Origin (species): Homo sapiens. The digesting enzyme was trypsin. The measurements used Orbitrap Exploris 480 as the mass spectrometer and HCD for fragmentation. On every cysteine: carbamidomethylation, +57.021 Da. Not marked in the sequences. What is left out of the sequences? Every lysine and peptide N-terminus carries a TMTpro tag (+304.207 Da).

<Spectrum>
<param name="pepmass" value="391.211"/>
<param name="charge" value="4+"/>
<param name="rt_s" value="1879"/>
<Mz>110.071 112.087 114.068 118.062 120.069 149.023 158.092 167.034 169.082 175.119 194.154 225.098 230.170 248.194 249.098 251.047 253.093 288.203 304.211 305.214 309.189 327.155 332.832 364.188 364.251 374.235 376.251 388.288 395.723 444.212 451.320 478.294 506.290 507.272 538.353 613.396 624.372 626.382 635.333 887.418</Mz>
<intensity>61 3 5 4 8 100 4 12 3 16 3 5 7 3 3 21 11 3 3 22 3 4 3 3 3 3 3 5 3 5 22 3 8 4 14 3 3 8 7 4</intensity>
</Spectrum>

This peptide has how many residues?
Residues: 8.

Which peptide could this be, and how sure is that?
SNEHDHSK
Confidence: 99%
Other candidates: none

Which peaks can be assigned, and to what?
451.320 y1 | 538.353 y2 | 395.723 y4++ | 506.290 b2 | 635.333 b3 | 887.418 b5 | 444.212 b5++ | 364.251 a1 | 478.294 a2 | 110.071 imm. H | 305.214 intact tag

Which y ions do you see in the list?
y1, y2 and y4.